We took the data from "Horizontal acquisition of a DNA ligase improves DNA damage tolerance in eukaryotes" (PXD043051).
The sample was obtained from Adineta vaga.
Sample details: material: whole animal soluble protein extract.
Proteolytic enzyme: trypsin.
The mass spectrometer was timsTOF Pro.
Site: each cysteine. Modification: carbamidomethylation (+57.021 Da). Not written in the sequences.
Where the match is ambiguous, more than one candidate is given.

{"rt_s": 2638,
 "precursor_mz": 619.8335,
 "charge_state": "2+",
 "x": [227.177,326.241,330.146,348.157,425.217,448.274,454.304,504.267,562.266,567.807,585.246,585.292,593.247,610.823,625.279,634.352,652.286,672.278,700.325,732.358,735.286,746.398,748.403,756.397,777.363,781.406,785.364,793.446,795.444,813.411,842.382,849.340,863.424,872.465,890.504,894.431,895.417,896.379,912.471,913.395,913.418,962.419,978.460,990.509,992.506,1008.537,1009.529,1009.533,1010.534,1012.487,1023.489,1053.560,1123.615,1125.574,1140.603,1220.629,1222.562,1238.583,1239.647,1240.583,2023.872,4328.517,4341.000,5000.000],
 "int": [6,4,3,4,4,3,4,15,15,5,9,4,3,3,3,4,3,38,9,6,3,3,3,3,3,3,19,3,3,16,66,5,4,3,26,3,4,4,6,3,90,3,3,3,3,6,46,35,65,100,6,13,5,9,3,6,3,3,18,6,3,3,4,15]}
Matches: {"LIVAGISCYSR": "65%", "IIVAGISCYSR": "35%"}
Precursor neutral mass: 1237.652 Da
Fragment ions (first sequence): 227.177 b2, 326.241 b3, 425.217 y3, 454.304 b5, 585.246 y4, 610.823 prec-H2O(2+), 672.278 y5, 785.364 y6, 842.382 y7, 895.417 y8-H2O, 913.418 y8, 1012.487 y9, 1125.574 y10